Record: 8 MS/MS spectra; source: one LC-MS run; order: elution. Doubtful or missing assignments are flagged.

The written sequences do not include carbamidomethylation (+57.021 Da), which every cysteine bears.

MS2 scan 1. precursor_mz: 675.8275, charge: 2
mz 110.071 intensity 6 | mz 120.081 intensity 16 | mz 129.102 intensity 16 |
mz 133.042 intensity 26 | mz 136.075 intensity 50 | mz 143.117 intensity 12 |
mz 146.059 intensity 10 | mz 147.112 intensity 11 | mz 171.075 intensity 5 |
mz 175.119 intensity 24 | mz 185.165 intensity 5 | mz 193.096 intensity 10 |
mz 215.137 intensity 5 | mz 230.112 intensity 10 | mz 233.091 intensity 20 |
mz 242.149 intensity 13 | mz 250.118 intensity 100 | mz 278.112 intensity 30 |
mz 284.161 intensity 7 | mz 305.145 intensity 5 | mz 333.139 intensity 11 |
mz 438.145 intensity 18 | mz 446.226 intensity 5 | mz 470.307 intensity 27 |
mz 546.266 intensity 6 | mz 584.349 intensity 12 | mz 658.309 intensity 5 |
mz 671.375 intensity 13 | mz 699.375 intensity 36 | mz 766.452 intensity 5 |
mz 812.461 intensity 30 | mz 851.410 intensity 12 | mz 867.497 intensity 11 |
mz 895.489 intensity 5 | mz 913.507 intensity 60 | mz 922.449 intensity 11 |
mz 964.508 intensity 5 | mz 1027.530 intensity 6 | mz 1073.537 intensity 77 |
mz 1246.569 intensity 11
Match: NYCTIS(+27.99)NPVVR [fairly confident, 90%]
Monoisotopic mass: 1349.6398 Da
Protein: Major vault protein alpha (mvpA, P34118)
Residues: 57-67
Order not shown by the fragments: N1-Y2, P8-V10
What each peak is: 133.042 (imm(C(cam))), 136.075 (imm(Y)), 175.119 (y1+), 215.137 (int. TI), 250.118 (a2+), 278.112 (b2+), 438.145 (b3+), 470.307 (y4+), 584.349 (y5+), 699.375 (y6+), 812.461 (y7+), 895.489 (y8-H2O+), 913.507 (y8+), 1073.537 (y9+)

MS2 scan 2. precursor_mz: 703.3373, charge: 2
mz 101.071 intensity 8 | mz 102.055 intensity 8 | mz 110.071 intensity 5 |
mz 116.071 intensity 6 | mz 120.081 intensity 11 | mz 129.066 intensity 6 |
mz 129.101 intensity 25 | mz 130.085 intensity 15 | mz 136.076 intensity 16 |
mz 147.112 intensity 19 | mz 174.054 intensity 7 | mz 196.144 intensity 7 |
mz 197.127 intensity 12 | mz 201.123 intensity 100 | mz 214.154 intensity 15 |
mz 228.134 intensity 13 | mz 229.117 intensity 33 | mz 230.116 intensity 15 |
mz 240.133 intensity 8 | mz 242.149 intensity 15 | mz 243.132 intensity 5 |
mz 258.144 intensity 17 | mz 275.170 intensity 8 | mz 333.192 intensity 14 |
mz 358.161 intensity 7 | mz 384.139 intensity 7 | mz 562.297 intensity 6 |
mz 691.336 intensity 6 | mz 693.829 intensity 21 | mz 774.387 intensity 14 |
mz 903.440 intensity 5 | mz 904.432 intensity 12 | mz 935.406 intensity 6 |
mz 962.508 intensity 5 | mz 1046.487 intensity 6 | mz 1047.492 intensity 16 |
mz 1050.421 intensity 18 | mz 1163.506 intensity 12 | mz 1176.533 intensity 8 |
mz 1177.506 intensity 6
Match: QLIDDEETQWK selected as M+1 [confident, 99%]
Monoisotopic mass: 1403.6569 Da
Protein: DOCK family protein (docB, Q55BQ8)
Residues: 1274-1284
Order not shown by the fragments: Q1-L2, D5-E6, T8-Q9
What each peak is: 101.071 (a1+), 102.055 (imm(E)), 129.101 (y1-H2O+), 130.085 (y1-NH3+), 147.112 (y1+), 214.154 (a2+), 242.149 (b2+), 333.192 (y2+), 562.297 (y4+), 691.336 (y5+), 693.829 (precursor-H2O++), 935.406 (y7+), 1050.421 (y8+), 1163.506 (y9+)

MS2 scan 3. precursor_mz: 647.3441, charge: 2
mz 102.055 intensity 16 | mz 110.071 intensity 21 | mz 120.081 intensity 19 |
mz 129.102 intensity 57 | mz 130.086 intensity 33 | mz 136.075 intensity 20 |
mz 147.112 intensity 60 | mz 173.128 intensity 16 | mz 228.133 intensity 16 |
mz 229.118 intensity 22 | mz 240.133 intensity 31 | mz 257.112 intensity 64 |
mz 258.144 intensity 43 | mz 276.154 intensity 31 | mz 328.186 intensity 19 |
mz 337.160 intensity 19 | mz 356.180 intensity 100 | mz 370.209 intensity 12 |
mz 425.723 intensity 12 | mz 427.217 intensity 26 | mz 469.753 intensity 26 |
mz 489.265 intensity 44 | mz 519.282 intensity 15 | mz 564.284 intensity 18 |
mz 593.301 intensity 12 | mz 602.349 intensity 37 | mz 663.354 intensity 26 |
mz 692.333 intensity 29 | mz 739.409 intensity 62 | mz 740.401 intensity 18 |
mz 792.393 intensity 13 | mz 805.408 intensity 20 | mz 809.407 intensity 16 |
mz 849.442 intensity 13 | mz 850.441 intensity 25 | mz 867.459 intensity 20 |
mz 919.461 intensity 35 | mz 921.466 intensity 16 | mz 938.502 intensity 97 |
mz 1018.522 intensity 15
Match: (+27.99)-DLVAQHLNVEK [fairly confident, 90%]
Monoisotopic mass: 1292.6725 Da
Protein: Myosin-2 heavy chain (mhcA, P08799)
Residues: 403-413
Order not shown by the fragments: D1-L2
What each peak is: 102.055 (imm(E)), 110.071 (imm(H)), 129.102 (y1-H2O+), 130.086 (y1-NH3+), 147.112 (y1+), 228.133 (int. LN), 229.118 (a2+), 257.112 (b2+), 258.144 (y2-H2O+), 276.154 (y2+), 328.186 (a3+), 337.160 (int. AQH), 356.180 (b3+), 370.209 (y6++), 425.723 (y7-NH3++), 427.217 (b4+), 469.753 (y8++), 489.265 (y4+), 519.282 (y9++), 602.349 (y5+), 692.333 (b6+), 739.409 (y6+), 805.408 (b7+), 849.442 (y7-H2O+), 850.441 (y7-NH3+), 867.459 (y7+), 919.461 (b8+), 921.466 (y8-NH3+), 938.502 (y8+), 1018.522 (b9+)

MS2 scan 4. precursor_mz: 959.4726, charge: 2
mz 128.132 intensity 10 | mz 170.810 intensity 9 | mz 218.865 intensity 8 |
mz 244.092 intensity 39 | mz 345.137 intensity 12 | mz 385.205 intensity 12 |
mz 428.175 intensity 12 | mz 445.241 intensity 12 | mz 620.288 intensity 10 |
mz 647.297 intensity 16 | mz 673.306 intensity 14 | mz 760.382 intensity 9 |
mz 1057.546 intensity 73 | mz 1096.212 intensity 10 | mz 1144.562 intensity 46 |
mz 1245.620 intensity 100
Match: N(+0.98)QTTNITSPSLISDSPNK [tentative, 55%] / NQ(+0.98)TTNITSPSLISDSPNK [doubtful, 35%]
Too few site-determining ions to place the modification firmly.
Protein: Multifunctional protein pyr1-3 (pyr1-3, P20054)
Residues: 1849-1866
What each peak is for the first candidate: 244.092 (b2+), 345.137 (b3+), 385.205 (int. SPSL), 428.175 (b4-H2O+), 445.241 (y4+), 647.297 (y6+), 673.306 (b6+), 760.382 (y7+), 1057.546 (y10+), 1144.562 (y11+), 1245.620 (y12+)

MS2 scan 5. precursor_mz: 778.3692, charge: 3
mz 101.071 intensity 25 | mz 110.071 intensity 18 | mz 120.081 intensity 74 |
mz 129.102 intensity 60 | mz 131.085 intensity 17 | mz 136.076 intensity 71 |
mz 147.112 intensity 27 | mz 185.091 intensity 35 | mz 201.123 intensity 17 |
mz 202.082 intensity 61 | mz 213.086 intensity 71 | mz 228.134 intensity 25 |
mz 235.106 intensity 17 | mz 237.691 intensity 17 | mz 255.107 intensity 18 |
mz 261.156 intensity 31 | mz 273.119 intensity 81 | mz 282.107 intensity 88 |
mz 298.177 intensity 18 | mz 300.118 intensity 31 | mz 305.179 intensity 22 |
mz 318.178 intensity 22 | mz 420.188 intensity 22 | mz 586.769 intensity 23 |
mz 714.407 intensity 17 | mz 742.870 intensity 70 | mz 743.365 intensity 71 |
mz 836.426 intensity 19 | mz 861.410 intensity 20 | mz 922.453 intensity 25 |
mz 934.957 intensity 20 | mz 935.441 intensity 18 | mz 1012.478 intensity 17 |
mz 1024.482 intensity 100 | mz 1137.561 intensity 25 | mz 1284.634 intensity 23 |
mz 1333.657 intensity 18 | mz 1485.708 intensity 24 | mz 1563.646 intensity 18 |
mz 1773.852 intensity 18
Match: DPSFQSSVPLSHQ(+0.98)ASFQVENK [leaning, 75%]
What each peak is: 101.071 (imm(Q)), 110.071 (imm(H)), 120.081 (imm(F)), 129.102 (y1-H2O+), 147.112 (y1+), 185.091 (a2+), 213.086 (b2+), 261.156 (y2+), 282.107 (b3-H2O+), 298.177 (int. PLS), 300.118 (b3+), 743.365 (y13++), 836.426 (y15++), 922.453 (y8+), 934.957 (y17-H2O++), 935.441 (y17-NH3++), 1485.708 (y13+)

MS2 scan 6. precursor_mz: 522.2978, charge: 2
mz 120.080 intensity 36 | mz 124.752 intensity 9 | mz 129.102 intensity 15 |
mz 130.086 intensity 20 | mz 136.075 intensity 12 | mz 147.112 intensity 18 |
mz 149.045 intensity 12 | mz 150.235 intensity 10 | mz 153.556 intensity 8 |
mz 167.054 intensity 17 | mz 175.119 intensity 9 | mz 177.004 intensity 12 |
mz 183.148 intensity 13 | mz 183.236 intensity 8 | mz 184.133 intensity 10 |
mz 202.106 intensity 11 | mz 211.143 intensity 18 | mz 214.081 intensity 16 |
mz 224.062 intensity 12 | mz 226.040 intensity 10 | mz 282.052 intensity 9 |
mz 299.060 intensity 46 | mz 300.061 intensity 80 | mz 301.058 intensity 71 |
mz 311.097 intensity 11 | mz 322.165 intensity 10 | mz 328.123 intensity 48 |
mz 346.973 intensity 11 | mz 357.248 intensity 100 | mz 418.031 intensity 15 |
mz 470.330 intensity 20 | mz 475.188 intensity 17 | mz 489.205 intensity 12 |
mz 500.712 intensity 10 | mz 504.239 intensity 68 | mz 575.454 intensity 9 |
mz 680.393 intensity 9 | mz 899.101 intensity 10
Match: (+27.99)-GQNFVIPLK [fairly confident, 90%]
Monoisotopic mass: 1042.5811 Da
Protein: Myosin-I heavy chain (myoI, Q9U1M8)
Residues: 328-336
Order not shown by the fragments: G1-Q2, P7-L8
What each peak is: 120.080 (imm(F)), 129.102 (y1-H2O+), 130.086 (y1-NH3+), 147.112 (y1+), 214.081 (b2+), 311.097 (b3-NH3+), 328.123 (b3+), 357.248 (y3+), 470.330 (y4+), 475.188 (b4+)

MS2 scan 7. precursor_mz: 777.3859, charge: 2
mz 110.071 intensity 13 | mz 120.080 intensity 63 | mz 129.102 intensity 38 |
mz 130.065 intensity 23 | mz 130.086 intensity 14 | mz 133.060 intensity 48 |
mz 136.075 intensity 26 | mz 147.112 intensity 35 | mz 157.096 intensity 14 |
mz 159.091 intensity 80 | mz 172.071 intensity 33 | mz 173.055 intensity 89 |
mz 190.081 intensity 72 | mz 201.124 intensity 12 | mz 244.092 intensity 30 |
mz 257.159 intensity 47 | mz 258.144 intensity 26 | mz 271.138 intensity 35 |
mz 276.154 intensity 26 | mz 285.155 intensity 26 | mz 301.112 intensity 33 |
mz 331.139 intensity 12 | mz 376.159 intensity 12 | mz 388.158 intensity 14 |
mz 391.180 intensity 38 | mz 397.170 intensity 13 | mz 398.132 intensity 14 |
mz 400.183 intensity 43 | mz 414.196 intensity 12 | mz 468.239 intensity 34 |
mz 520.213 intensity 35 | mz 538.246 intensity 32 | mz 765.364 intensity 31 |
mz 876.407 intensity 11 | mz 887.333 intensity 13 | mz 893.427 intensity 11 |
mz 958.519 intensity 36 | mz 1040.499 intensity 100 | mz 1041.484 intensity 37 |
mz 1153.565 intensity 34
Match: VGNEIFQNLFDEK selected as M+1 [confident, 99%]
Monoisotopic mass: 1551.7569 Da
Protein: WD40 repeat-containing protein (DDB_G0280221, Q54VP0)
Residues: 1777-1789
Order not shown by the fragments: V1-G2, Q7-L9
What each peak is: 120.080 (imm(F)), 129.102 (a2+), 130.086 (y1-NH3+), 147.112 (y1+), 157.096 (b2+), 258.144 (y2-H2O+), 271.138 (b3+), 276.154 (y2+), 301.112 (int. GNE), 391.180 (y3+), 400.183 (b4+), 414.196 (int. GNEI), 538.246 (y4+), 876.407 (y7-NH3+), 893.427 (y7+), 1040.499 (y8+)

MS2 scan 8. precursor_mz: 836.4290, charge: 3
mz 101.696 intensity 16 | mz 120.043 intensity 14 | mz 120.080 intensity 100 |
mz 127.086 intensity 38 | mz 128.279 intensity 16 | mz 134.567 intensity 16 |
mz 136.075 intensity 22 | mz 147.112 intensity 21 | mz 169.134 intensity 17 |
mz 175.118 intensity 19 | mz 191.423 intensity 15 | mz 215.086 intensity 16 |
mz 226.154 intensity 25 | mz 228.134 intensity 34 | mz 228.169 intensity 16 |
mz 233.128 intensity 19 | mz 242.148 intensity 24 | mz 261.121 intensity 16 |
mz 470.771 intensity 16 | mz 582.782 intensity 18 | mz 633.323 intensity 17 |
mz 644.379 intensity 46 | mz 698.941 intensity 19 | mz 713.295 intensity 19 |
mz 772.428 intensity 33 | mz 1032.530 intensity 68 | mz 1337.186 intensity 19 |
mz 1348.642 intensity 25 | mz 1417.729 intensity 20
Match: INIDSFNIIQSNDPYQEVLQR selected as M+1 [fairly confident, 85%]
Monoisotopic mass: 2505.2500 Da
Protein: Nhe3 (nhe3, Q54CP6)
Residues: 676-696
Order not shown by the fragments: I1-N2, I3-Q10, S11-Y15, Q16-Q20
What each peak is: 120.080 (imm(F)), 136.075 (imm(Y)), 175.118 (y1+), 228.134 (b2+), 233.128 (int. PY-CO), 242.148 (int. IQ), 261.121 (int. PY), 772.428 (y6+), 1348.642 (y11+)

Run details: The study's record names Dictyostelium discoideum and Salmonella enterica subsp. enterica serovar Typhimurium str. 14028S. Recorded for this sample: fraction: gel slice 2. The proteins were cleaved with trypsin. Tandem mass spectra were obtained on Q Exactive by means of HCD fragmentation.